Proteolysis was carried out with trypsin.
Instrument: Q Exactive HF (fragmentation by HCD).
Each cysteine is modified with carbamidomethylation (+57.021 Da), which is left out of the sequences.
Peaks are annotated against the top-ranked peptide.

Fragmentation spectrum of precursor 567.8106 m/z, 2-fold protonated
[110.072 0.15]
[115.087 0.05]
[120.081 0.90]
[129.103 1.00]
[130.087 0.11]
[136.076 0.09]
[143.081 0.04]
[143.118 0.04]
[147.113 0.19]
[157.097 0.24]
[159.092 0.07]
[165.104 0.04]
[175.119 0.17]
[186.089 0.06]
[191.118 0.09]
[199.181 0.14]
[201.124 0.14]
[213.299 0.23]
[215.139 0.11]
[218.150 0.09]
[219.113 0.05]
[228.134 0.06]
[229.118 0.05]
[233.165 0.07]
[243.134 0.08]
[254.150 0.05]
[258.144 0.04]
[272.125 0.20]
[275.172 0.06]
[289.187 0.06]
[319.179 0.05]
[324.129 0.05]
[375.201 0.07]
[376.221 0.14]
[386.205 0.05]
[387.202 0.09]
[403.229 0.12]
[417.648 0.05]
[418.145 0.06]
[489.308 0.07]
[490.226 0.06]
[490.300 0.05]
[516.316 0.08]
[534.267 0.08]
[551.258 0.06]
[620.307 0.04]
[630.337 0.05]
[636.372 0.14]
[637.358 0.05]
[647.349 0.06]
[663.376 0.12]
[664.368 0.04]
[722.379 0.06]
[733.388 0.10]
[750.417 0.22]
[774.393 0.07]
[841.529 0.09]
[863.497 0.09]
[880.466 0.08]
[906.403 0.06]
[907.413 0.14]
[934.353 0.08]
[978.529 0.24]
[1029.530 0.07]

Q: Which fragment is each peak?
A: 147.11: y1 | 275.17: y2 | 376.22: y3 | 489.31: y4 | 636.37: y5 | 750.42: y6 | 863.50: y7 | 978.53: y8 | 157.10: b2 | 272.13: b3 | 130.09: y1-NH3 | 258.14: y2-NH3 | 733.39: y6-NH3 | 129.10: a2 | 201.12: int(DL-CO) | 215.14: int(LT) | 228.13: int(LN) | 229.12: int(DL) | 375.20: int(LNF) | 120.08: immonium F

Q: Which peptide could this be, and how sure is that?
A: GVDLNFLTQK, probability 99%

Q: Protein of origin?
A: Cholesterol 24-hydroxylase (cyp46a1.2, A0A8M1PH71), residues 203 to 212; it is shared, with other genes numbering 2.

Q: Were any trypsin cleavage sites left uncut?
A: No.